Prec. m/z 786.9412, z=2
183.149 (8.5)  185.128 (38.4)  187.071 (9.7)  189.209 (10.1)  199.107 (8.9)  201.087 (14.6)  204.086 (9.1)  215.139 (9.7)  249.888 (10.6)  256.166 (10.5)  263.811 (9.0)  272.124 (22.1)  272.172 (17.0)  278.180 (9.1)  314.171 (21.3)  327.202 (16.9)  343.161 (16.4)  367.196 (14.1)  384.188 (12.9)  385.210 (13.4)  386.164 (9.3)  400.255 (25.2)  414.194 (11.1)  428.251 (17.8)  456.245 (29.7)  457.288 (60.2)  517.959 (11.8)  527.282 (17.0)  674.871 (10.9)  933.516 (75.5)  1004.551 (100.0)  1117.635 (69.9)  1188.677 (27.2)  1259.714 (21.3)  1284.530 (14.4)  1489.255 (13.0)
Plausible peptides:
1. LAEAALAFTIDGKPR, 99%
Modifications: none
Molecular formula: C71H117N19O21
Monoisotopic mass: 1571.8671 Da
Precursor mass error: +0.4 ppm
Share of listed intensity explained: 75%
Bonds covered: 8 of 14
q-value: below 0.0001
Protein: Threonine--tRNA ligase (thrS, Q8KAN0)
Position in protein: 40-54
Precursor neutral mass: 1571.868 Da
Marked peaks:
y2	272.172
y4	457.288
y8	933.516
y9	1004.551
y10	1117.635
y11	1188.677
y12	1259.714
b2	185.128
b3	314.171
b4	385.210
b5	456.245
b4-H2O	367.196
a5	428.251
internal AE	201.087
internal TI	215.139
internal AAL	256.166
internal AEA	272.124
internal AALA	327.202
internal AEAA	343.161

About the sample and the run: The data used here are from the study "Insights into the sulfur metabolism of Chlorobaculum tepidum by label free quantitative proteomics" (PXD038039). Sample origin: Chlorobaculum tepidum TLS. Recorded for this sample: material: whole cell lysate; time: 40 hours post incubation. The protein sample was treated with trypsin for digestion. Fragmentation was done with HCD.